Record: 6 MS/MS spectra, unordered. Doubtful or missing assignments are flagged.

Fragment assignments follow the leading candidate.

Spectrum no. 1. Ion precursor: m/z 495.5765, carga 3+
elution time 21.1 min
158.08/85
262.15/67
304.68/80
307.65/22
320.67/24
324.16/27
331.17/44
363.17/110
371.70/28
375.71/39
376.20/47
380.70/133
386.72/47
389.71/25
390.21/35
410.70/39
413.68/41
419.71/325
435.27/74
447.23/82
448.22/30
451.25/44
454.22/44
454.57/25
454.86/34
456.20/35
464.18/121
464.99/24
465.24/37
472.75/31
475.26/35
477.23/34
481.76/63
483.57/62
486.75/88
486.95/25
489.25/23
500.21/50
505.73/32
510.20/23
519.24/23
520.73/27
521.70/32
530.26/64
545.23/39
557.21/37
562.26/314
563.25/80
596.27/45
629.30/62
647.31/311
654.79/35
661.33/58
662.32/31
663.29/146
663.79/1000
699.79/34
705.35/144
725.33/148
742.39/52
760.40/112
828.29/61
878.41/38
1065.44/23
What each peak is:
475.26 → y4
647.31 → y6 +N[+0.9840]G
324.16 → y6^2+
760.40 → y7 +L
380.70 → y7^2+
500.21 → b5
725.33 → b7 +PQ
363.17 → b7^2+
419.71 → b8^2+ +L
477.23 → b9^2+ +N[+0.9840]
505.73 → b10^2+ +G
629.30 → y6-18
742.39 → y7-18
371.70 → y7-18^2+
410.70 → b8-18^2+
Proposed peptide: THSSSPQLN[+0.9840]GSNVR - toss-up

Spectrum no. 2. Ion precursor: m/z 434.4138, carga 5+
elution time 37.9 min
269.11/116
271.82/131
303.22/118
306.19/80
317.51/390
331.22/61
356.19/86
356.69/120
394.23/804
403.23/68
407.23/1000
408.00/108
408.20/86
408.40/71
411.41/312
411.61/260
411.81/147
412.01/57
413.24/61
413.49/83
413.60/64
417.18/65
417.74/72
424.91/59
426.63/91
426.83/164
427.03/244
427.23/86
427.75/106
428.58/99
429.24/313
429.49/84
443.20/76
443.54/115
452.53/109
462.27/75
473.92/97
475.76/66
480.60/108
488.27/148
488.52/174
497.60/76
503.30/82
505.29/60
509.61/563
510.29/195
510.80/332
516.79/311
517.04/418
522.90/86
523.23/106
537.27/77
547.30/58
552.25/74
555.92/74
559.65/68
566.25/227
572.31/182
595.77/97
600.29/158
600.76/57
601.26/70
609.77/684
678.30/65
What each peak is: -
Proposed peptide: none found

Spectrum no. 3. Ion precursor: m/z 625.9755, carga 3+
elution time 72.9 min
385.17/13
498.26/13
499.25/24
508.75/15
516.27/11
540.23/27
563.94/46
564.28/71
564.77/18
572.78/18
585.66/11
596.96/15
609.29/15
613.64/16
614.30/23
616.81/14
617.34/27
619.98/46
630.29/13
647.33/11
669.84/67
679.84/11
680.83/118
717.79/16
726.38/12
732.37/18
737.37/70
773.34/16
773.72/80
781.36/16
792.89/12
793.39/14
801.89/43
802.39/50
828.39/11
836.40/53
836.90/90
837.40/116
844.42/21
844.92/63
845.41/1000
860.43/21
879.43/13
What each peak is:
617.34 → y5
732.37 → y6 +D
860.43 → y7 +Q
499.25 → y8^2+ +H
564.77 → y9^2+ +M
669.84 → y11^2+ +PI
726.38 → y12^2+ +L
801.89 → y13^2+ +E[+21.9819]
845.41 → y14^2+ +S
563.94 → y14^3+
596.96 → y15^3+ +V
879.43 → b8
508.75 → b9^2+ +H
572.78 → b10^2+ +Q
630.29 → b11^2+ +D
836.90 → b14^2+ +WLN
792.89 → y13-18^2+
836.40 → y14-18^2+
619.98 → prec-18^3+
564.28 → y14^3+ isotope
793.39 → y13-18^2+ isotope
802.39 → y13^2+ isotope
837.40 → b14^2+ isotope
Proposed peptide: SVSELPIMHQDWLNGK, carrying a sodium ion in place of a proton (+21.982 Da) at an undetermined site - very likely

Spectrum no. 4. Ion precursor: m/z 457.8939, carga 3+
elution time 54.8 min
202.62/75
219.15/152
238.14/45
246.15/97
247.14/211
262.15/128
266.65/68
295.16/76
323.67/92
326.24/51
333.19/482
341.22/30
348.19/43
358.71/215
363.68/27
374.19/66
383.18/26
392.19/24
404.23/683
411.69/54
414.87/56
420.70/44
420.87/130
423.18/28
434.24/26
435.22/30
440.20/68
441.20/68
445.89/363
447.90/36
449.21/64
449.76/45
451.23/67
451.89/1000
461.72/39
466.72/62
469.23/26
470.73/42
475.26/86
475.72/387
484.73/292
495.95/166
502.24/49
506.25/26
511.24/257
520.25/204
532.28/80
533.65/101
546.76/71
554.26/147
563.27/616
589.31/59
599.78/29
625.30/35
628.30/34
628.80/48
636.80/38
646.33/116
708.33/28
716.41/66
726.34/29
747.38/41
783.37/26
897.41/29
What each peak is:
262.15 → y2 +SR
333.19 → y3 +A
404.23 → y4 +A
202.62 → y4^2+
475.26 → y5 +A
238.14 → y5^2+
532.28 → y6 +G
266.65 → y6^2+
589.31 → y7 +G
295.16 → y7^2+
646.33 → y8 +G
323.67 → y8^2+
747.38 → y9 +T
374.19 → y9^2+
469.23 → y10^2+ +W[+3.9949]
563.27 → y12^2+ +TS
636.80 → y13^2+ +F
247.14 → b2 +VF
348.19 → b3 +T
435.22 → b4 +S
625.30 → b5 +W[+3.9949]
726.34 → b6 +T
783.37 → b7 +G
897.41 → b9 +GG
554.26 → y12-18^2+
708.33 → b6-18
219.15 → a2
451.89 → prec-18^3+
Proposed peptide: VFTSW[+3.9949]TGGGAAASR - very likely
Modifications: oxidation to kynurenine on W5 | Bonds covered: 12 of 13 | Source protein: Protease 1 (P15636) | Position in protein: 435-448

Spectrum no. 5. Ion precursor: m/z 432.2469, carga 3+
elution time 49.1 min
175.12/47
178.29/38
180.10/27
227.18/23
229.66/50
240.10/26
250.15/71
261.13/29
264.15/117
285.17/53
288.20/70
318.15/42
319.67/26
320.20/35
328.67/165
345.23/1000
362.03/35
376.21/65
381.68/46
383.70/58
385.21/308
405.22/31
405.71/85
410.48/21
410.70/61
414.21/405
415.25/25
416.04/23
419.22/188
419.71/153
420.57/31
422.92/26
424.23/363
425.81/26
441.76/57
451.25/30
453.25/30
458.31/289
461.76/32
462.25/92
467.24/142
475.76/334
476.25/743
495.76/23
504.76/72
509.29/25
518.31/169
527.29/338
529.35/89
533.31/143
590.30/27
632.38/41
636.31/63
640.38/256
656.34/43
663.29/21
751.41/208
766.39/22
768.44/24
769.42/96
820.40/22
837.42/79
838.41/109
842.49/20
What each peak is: -
Proposed peptide: no reliable match

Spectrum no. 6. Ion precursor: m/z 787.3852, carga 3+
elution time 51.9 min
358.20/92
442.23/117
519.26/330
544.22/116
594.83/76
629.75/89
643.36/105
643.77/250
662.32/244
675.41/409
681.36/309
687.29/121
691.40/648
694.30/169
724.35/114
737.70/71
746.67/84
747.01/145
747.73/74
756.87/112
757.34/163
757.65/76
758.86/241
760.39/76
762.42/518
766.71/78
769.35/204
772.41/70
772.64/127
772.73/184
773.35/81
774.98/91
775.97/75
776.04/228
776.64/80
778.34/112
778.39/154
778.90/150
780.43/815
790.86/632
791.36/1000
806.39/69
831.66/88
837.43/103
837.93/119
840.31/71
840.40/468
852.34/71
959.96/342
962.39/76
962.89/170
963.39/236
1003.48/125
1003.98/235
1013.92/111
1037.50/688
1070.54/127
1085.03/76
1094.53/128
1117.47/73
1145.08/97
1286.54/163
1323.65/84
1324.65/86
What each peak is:
687.29 → y7
1037.50 → y10 +PPR
519.26 → y10^2+
790.86 → y15^2+
840.40 → y16^2+ +V
959.96 → y19^2+ +PAA
1003.48 → y20^2+ +S
442.23 → b5
681.36 → b8 +PAA
780.43 → b9 +V
1323.65 → b14
837.43 → b17^2+ +PPR
1070.54 → b22^2+
758.86 → y15-64^2+
762.42 → b9-18
544.22 → int PGNQM[+15.9949]
791.36 → y15^2+ isotope
837.93 → b17^2+ isotope
1003.98 → y20^2+ isotope
1324.65 → b14 isotope
Proposed peptide: SGPLSPAAVPGNQM[+15.9949]PPRPPSGQSD - likely / SGPLSPAAVP[+15.9949]GNQMPPRPPSGQSD - long shot
Source protein: AT-rich interactive domain-containing protein 1A (Arid1a, A2BH40) | Position in protein: 712-735

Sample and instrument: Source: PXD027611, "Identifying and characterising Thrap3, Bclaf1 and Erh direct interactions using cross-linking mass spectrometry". The sample was taken from Mus musculus. The sample: strain: mouse embryonic stem cells; material: nuclear extract; treatment: DSSO cross-linking; extract: anti-ARID1A immunoprecipitation, high-pH reversed-phase fractionated. Digest: trypsin. Tandem mass spectra were obtained on Orbitrap Fusion Lumos by means of CID fragmentation.